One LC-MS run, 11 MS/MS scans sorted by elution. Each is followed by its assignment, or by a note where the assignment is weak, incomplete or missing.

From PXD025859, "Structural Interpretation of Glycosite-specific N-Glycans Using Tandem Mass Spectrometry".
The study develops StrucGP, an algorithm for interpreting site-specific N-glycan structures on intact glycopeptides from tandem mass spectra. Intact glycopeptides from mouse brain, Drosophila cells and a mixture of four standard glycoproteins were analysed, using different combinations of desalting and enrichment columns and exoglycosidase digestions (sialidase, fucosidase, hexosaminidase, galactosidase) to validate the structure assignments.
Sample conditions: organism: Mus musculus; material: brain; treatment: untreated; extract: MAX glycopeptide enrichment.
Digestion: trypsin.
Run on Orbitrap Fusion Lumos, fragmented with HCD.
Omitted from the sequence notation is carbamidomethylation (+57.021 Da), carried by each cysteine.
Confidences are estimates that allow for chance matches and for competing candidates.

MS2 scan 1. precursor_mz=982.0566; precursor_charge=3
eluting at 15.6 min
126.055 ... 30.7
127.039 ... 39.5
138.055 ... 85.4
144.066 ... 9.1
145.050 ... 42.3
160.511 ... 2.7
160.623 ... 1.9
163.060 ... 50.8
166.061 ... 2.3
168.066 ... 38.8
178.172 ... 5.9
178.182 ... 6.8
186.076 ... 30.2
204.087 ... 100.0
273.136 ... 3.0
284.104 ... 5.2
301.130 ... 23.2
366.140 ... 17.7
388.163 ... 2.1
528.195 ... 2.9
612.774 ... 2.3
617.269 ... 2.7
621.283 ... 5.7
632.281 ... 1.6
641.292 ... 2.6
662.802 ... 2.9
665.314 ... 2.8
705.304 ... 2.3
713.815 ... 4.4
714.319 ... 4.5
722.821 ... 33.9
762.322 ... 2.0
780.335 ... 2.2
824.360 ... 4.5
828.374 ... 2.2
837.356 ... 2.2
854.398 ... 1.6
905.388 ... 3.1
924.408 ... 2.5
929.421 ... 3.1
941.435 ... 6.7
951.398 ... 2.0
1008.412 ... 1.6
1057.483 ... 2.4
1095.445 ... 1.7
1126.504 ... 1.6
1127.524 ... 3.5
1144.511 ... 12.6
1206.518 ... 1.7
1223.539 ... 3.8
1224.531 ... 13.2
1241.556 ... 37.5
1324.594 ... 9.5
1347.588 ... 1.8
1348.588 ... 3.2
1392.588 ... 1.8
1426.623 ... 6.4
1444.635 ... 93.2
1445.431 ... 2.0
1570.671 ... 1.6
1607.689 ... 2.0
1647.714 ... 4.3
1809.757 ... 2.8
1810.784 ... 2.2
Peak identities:
| m/z | ion |
|---|---|
| 854.398 | y8 |
| 941.435 | y9 |
| 301.130 | b2 |
| 388.163 | b3 |
| 617.269 | b5 |
| 780.335 | b6 |
| 837.356 | b7 |
| 951.398 | b8 |
| 1008.412 | b9 |
| 1095.445 | b10 |
| 924.408 | y9-NH3 |
| 762.322 | b6-H2O |
| 273.136 | a2 |
| 138.055 | ox HexNAc fragment |
| 144.066 | ox HexNAc fragment |
| 168.066 | ox HexNAc-2H2O |
| 186.076 | ox HexNAc-H2O |
| 204.087 | ox HexNAc |
| 366.140 | ox HexHexNAc |
| 528.195 | ox Hex2HexNAc |
| 621.283 | Y0++ |
| 722.821 | Y1++ |
| 824.360 | Y2++ |
| 905.388 | Y3++ |
| 1241.556 | Y0 |
| 1444.635 | Y1 |
| 1647.714 | Y2 |
| 1809.757 | Y3 |
Best match: YHSQTYGN[+1702.5813]GSK, probability 90%
Formula: C117H182N18O69 | Precursor neutral mass: 2943.148 Da

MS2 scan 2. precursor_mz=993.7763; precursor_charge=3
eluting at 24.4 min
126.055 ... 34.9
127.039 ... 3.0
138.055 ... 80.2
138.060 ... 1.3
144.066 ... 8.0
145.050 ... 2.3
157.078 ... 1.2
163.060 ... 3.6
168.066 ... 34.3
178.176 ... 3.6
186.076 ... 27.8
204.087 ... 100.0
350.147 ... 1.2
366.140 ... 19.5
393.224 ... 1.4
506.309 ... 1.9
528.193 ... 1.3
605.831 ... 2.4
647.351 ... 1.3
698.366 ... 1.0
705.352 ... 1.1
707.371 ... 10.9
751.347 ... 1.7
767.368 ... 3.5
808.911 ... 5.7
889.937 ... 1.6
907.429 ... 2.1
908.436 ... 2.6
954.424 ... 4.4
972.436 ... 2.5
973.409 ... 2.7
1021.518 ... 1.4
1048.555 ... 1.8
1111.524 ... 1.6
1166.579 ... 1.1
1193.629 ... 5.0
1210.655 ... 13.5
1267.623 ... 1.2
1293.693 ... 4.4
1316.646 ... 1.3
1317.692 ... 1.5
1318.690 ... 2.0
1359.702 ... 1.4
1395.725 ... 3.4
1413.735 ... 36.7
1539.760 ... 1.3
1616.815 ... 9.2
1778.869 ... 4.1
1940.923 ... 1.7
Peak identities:
| m/z | ion |
|---|---|
| 705.352 | y6 |
| 393.224 | b4 |
| 506.309 | b5 |
| 138.055 | ox HexNAc fragment |
| 144.066 | ox HexNAc fragment |
| 168.066 | ox HexNAc-2H2O |
| 186.076 | ox HexNAc-H2O |
| 204.087 | ox HexNAc |
| 366.140 | ox HexHexNAc |
| 528.193 | ox Hex2HexNAc |
| 605.831 | Y0++ |
| 707.371 | Y1++ |
| 808.911 | Y2++ |
| 889.937 | Y3++ |
| 1210.655 | Y0 |
| 1413.735 | Y1 |
| 1616.815 | Y2 |
| 1778.869 | Y3 |
| 1940.923 | Y4 |
Best match: VGVHINNTQTK carrying about 1769 Da of N-glycan of unsettled composition, probability 90%
Precursor neutral mass: 2978.307 Da

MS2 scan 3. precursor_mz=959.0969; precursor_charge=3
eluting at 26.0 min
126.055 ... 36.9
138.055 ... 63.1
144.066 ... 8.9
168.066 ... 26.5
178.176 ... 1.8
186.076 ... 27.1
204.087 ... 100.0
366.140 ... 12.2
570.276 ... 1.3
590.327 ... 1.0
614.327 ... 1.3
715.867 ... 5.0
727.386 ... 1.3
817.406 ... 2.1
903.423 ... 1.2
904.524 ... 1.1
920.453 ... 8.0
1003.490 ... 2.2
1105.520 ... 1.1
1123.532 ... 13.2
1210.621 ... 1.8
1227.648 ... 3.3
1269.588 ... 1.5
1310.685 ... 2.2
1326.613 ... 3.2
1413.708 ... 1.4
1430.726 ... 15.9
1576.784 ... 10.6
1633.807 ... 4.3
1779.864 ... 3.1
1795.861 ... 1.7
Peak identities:
| m/z | ion |
|---|---|
| 590.327 | y5 |
| 727.386 | y6 |
| 138.055 | ox HexNAc fragment |
| 144.066 | ox HexNAc fragment |
| 168.066 | ox HexNAc-2H2O |
| 186.076 | ox HexNAc-H2O |
| 204.087 | ox HexNAc |
| 366.140 | ox HexHexNAc |
| 614.327 | Y0++ |
| 715.867 | Y1++ |
| 817.406 | Y2++ |
| 1227.648 | Y0 |
| 1430.726 | Y1 |
| 1576.784 | Y1+Fuc |
| 1633.807 | Y2 |
| 1779.864 | Y2+Fuc |
| 1795.861 | Y3 |
Best match: VN[+1647.6132]SSLHSQISR, probability 90%
Formula: C114H191N23O62 | Precursor neutral mass: 2874.269 Da

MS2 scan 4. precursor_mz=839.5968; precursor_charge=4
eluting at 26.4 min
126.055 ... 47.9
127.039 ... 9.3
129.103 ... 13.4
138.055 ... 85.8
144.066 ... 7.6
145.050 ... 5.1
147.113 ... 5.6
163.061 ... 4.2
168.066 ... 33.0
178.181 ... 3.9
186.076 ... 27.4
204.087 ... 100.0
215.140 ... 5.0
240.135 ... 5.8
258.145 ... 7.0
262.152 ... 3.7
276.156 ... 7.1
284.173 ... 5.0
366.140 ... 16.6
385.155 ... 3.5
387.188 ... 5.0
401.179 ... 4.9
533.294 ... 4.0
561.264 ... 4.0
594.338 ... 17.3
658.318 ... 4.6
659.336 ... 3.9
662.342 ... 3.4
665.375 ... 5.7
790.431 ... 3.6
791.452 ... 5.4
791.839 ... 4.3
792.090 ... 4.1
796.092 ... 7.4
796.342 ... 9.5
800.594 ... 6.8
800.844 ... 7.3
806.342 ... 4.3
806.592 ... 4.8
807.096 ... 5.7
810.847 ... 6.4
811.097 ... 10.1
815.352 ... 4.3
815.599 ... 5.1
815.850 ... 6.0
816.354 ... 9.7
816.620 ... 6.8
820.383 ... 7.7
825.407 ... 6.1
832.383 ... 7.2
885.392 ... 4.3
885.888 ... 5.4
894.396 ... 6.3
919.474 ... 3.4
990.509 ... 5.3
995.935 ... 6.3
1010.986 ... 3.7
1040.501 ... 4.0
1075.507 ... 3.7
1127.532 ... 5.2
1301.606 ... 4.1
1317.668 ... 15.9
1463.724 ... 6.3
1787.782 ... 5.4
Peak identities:
| m/z | ion |
|---|---|
| 147.113 | y1 |
| 284.173 | y2 |
| 594.338 | y5 |
| 665.375 | y6 |
| 825.407 | y7 |
| 1040.501 | y9 |
| 1127.532 | y10 |
| 129.103 | y1-H2O |
| 385.155 | b3-H2O |
| 215.140 | a2 |
| 138.055 | ox HexNAc fragment |
| 144.066 | ox HexNAc fragment |
| 168.066 | ox HexNAc-2H2O |
| 186.076 | ox HexNAc-H2O |
| 204.087 | ox HexNAc |
| 366.140 | ox HexHexNAc |
| 894.396 | Y0++ |
| 995.935 | Y1++ |
| 1787.782 | Y0 |
Best match: EICSGNSSQCAPNVHK, glycosylated (about 1566 Da of glycan, composition uncertain), taking the precursor as the M+2 isotope peak, probability 90%
Precursor neutral mass: 3354.358 Da

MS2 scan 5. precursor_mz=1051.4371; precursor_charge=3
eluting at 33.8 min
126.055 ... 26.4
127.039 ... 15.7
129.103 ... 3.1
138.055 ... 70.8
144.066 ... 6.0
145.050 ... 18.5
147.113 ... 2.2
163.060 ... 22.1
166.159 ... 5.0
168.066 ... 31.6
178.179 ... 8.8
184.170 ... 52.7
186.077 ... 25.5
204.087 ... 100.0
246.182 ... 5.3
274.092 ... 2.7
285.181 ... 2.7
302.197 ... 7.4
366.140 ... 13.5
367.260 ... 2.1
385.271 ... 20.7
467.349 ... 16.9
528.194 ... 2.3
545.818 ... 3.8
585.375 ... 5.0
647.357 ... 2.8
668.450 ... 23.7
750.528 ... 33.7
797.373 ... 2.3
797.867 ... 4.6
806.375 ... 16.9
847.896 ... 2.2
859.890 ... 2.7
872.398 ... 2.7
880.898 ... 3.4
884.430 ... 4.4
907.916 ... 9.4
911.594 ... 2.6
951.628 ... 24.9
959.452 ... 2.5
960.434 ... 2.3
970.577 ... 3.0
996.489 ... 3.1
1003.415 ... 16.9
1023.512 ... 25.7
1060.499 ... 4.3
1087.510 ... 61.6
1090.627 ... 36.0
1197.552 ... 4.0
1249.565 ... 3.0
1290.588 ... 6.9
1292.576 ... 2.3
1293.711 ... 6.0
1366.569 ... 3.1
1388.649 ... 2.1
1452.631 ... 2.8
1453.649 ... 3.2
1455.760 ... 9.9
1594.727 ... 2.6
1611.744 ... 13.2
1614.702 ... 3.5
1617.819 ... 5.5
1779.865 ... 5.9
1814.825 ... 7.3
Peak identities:
| m/z | ion |
|---|---|
| 147.113 | y1 |
| 246.182 | y2 |
| 959.452 | y9 |
| 1060.499 | y10 |
| 1197.552 | y11 |
| 960.434 | b9 |
| 1366.569 | b13 |
| 129.103 | y1-H2O |
| 797.373 | y7-H2O |
| 138.055 | ox HexNAc fragment |
| 144.066 | ox HexNAc fragment |
| 168.066 | ox HexNAc-2H2O |
| 186.077 | ox HexNAc-H2O |
| 204.087 | ox HexNAc |
| 366.140 | ox HexHexNAc |
| 528.194 | ox Hex2HexNAc |
| 806.375 | Y0++ |
| 907.916 | Y1++ |
| 1611.744 | Y0 |
| 1814.825 | Y1 |
Best match: NATQHTSGYFGSDVK carrying about 1541 Da of N-glycan of unsettled composition, probability 90%
Precursor neutral mass: 3151.289 Da

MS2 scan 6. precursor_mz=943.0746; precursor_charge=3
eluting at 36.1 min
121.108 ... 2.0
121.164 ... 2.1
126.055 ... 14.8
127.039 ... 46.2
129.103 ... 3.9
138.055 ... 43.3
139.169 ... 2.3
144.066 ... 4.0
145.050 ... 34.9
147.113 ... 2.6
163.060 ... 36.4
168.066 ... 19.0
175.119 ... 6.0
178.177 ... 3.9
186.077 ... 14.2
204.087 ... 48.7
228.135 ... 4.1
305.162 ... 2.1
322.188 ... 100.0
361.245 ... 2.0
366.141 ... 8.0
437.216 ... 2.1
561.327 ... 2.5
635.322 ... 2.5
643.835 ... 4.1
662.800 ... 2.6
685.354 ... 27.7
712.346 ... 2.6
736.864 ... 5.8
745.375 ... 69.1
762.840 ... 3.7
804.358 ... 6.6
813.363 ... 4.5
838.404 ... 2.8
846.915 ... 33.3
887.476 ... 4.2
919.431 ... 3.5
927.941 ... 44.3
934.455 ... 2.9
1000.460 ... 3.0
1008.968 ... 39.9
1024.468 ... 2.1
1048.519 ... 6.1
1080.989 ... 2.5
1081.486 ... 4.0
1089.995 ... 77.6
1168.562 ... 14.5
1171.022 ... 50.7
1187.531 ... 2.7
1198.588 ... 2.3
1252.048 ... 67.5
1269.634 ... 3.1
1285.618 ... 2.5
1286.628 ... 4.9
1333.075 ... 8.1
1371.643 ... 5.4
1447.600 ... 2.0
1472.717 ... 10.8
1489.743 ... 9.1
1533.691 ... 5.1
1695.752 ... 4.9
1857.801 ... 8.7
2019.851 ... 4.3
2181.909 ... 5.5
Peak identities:
| m/z | ion |
|---|---|
| 175.119 | y1 |
| 322.188 | y2 |
| 437.216 | y3 |
| 887.476 | y7 |
| 305.162 | y2-NH3 |
| 138.055 | ox HexNAc fragment |
| 144.066 | ox HexNAc fragment |
| 168.066 | ox HexNAc-2H2O |
| 186.077 | ox HexNAc-H2O |
| 204.087 | ox HexNAc |
| 366.141 | ox HexHexNAc |
| 643.835 | Y0++ |
| 745.375 | Y1++ |
| 846.915 | Y2++ |
| 927.941 | Y3++ |
| 1008.968 | Y4++ |
| 1089.995 | Y5++ |
| 1489.743 | Y1 |
Best match: RNESHLIDFR, glycosylated (about 1541 Da of glycan, composition uncertain), probability 90%
Precursor neutral mass: 2826.202 Da

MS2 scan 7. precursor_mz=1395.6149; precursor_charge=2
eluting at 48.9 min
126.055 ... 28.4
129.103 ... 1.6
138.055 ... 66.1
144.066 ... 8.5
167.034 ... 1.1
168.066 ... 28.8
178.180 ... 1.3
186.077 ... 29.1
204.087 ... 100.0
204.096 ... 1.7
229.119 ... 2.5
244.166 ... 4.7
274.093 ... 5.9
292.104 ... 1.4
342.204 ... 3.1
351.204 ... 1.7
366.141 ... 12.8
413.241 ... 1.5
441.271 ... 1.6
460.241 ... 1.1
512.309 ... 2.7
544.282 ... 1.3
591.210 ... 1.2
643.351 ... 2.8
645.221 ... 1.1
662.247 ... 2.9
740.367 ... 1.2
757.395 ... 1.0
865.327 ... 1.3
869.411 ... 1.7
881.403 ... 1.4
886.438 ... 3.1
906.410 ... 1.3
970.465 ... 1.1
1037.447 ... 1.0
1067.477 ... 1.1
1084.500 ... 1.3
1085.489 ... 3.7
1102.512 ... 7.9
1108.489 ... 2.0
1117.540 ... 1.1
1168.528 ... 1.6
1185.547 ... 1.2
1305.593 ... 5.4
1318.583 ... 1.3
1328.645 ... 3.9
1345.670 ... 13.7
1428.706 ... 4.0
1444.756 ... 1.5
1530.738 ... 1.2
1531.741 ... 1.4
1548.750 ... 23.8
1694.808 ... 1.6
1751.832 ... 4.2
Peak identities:
| m/z | ion |
|---|---|
| 244.166 | y2 |
| 460.241 | y4 |
| 229.119 | b2 |
| 342.204 | b3 |
| 441.271 | b4 |
| 512.309 | b5 |
| 643.351 | b6 |
| 757.395 | b7 |
| 886.438 | b8 |
| 1102.512 | b10 |
| 129.103 | y1-H2O |
| 740.367 | b7-NH3 |
| 869.411 | b8-NH3 |
| 970.465 | b9-NH3 |
| 1084.500 | b10-H2O |
| 1085.489 | b10-NH3 |
| 138.055 | ox HexNAc fragment |
| 144.066 | ox HexNAc fragment |
| 168.066 | ox HexNAc-2H2O |
| 186.077 | ox HexNAc-H2O |
| 204.087 | ox HexNAc |
| 366.141 | ox HexHexNAc |
| 1345.670 | Y0 |
| 1548.750 | Y1 |
| 1694.808 | Y1+Fuc |
| 1751.832 | Y2 |
| 413.241 | internal-ELVA |
Best match: VELVAMNETDPK with an N-glycan of about 1445 Da, composition not settled, probability 90%
Precursor neutral mass: 2789.215 Da

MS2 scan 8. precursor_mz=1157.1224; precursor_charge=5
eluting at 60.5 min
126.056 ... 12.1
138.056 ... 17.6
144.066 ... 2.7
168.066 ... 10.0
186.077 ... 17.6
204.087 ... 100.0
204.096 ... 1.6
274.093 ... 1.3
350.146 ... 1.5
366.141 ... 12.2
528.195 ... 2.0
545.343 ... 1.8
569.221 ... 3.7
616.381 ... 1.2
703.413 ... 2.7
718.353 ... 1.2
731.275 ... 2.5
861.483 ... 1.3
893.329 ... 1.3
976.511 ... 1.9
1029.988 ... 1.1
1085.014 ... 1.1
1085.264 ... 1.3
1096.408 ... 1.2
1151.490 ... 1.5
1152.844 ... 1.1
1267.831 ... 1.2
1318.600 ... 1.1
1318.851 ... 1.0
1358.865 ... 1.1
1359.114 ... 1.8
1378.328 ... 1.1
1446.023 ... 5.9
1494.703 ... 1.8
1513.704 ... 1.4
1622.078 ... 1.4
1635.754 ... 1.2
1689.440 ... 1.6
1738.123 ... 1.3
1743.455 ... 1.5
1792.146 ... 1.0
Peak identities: nothing assigned
Best match: unknown
Precursor neutral mass: 5780.576 Da

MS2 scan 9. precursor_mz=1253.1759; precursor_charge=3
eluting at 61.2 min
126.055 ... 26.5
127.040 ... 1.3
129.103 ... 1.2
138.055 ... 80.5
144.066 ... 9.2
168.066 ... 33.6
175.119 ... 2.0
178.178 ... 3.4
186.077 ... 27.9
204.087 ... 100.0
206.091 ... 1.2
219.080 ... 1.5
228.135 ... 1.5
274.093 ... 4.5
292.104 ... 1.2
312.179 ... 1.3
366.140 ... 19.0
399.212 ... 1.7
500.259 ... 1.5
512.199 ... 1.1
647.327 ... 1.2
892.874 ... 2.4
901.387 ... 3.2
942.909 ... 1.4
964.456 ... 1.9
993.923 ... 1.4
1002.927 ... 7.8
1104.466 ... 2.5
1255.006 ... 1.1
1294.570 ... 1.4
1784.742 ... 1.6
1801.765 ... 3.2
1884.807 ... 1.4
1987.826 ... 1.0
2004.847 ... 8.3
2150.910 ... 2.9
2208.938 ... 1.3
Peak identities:
| m/z | ion |
|---|---|
| 175.119 | y1 |
| 312.179 | y2 |
| 399.212 | y3 |
| 500.259 | y4 |
| 647.327 | y5 |
| 219.080 | b2 |
| 138.055 | ox HexNAc fragment |
| 144.066 | ox HexNAc fragment |
| 168.066 | ox HexNAc-2H2O |
| 186.077 | ox HexNAc-H2O |
| 204.087 | ox HexNAc |
| 366.140 | ox HexHexNAc |
| 512.199 | ox HexHexNAcFuc |
| 901.387 | Y0++ |
| 1002.927 | Y1++ |
| 1104.466 | Y2++ |
| 1801.765 | Y0 |
| 2004.847 | Y1 |
| 2150.910 | Y1+Fuc |
Best match: SMVDFMNTDNFTSHR with an N-glycan of about 1956 Da, composition not settled, probability 90%
Precursor neutral mass: 3756.506 Da

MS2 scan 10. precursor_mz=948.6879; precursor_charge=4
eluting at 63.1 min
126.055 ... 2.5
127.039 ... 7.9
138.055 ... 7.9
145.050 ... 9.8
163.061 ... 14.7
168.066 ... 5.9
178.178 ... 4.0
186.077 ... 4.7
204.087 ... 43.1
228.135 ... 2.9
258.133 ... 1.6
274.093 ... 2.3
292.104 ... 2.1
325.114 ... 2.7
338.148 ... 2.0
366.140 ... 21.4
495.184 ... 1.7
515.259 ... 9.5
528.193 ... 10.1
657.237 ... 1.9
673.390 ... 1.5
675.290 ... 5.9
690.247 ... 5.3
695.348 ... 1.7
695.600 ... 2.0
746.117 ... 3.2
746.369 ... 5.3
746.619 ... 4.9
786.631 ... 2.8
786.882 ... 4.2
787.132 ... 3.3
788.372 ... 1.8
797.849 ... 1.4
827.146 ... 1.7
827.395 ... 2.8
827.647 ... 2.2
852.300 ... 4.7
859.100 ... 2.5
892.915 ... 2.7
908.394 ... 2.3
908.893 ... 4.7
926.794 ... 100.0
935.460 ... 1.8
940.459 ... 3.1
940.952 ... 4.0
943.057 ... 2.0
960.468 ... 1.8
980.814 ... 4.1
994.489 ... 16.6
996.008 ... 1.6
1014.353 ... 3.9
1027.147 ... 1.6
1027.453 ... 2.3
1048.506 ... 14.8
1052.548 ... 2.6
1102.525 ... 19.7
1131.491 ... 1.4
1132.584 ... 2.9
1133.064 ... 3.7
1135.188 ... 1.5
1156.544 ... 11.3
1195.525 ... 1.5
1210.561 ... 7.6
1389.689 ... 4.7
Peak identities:
| m/z | ion |
|---|---|
| 515.259 | y5 |
| 258.133 | y5++ |
| 675.290 | y6 |
| 338.148 | y6++ |
| 788.372 | y7 |
| 960.468 | y9 |
| 228.135 | b2 |
| 138.055 | ox HexNAc fragment |
| 168.066 | ox HexNAc-2H2O |
| 186.077 | ox HexNAc-H2O |
| 204.087 | ox HexNAc |
| 366.140 | ox HexHexNAc |
| 528.193 | ox Hex2HexNAc |
| 746.117 | Y2++++ |
| 786.631 | Y3++++ |
| 827.146 | Y4++++ |
| 859.100 | Y0+++ |
| 926.794 | Y1+++ |
| 994.489 | Y2+++ |
| 1048.506 | Y3+++ |
| 1102.525 | Y4+++ |
| 1389.689 | Y1++ |
| 746.369 | Y2++++ 13C |
| 746.619 | Y2++++ 13C2 |
| 786.882 | Y3++++ 13C |
| 787.132 | Y3++++ 13C2 |
| 827.395 | Y4++++ 13C |
| 827.647 | Y4++++ 13C2 |
Best match: VQLENQVHGVHFNITAICPDGAR plus an N-glycan near 1216 Da; its composition is open, probability 90%
Precursor neutral mass: 3790.722 Da

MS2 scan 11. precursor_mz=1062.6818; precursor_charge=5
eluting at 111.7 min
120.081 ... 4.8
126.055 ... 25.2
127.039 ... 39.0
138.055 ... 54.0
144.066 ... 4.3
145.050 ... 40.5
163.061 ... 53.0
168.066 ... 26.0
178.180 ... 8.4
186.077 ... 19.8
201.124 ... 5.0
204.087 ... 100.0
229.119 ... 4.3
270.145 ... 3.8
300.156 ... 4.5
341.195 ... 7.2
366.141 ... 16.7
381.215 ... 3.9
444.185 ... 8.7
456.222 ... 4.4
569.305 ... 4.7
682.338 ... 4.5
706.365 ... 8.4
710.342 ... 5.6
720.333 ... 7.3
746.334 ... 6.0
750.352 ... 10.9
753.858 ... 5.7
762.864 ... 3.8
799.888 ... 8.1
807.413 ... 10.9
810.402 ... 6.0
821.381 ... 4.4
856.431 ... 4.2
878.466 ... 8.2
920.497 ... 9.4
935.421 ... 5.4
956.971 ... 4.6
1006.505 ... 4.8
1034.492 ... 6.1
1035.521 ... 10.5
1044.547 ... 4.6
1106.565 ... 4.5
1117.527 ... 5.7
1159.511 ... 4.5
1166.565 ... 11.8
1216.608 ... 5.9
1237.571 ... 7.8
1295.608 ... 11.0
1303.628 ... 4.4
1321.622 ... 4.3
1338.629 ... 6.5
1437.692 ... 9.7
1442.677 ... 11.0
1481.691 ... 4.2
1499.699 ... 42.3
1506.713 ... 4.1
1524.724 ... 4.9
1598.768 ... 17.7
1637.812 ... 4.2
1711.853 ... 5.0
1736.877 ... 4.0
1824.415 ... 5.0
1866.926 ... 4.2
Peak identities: nothing assigned
Best match: unknown
Precursor neutral mass: 5308.373 Da